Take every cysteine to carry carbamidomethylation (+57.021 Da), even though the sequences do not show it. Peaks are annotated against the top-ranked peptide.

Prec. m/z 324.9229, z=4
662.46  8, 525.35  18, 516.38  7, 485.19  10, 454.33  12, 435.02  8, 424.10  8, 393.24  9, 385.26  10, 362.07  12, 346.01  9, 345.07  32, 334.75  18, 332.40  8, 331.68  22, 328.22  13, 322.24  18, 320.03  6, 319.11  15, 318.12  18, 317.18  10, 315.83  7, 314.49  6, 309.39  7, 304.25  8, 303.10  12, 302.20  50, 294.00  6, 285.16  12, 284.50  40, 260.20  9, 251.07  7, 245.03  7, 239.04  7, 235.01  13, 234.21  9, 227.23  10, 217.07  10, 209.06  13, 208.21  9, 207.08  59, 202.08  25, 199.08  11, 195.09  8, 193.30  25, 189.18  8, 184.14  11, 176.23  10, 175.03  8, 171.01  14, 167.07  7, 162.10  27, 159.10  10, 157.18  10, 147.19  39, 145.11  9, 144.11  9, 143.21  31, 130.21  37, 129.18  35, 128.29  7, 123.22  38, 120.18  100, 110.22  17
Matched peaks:
- 147.19: y1
- 260.20: y2
- 317.18: y3
- 454.33: y4
- 525.35: y5
- 662.46: y6
- 331.68: y6++
- 424.10: y8++
- 235.01: b2
- 129.18: y1-H2O
- 309.39: b6-H2O++
- 207.08: a2
- 318.12: b6++ or b3-H2O
- 110.22: immonium H
- 120.18: immonium F
Likeliest peptide: SFTDALHAHGLK (confidence 0.99)
Molecular formula: C58H89N17O17; Theoretical neutral mass: 1295.6622 Da; Precursor error: +0.2 ppm; Share of listed intensity explained: 35%; Bonds covered: 8 of 11; Neutral mass: 1295.662 Da; Order not fixed by the main ion series: S1-F2, T3-D4, A5-L6

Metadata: Taxon: Methylorubrum extorquens PA1. Experimental condition: strain: PA1; material: bacterial cells. The sample was digested using trypsin. Measured on Orbitrap Fusion (HCD). MS2 resolution: low (0.5 m/z tolerance).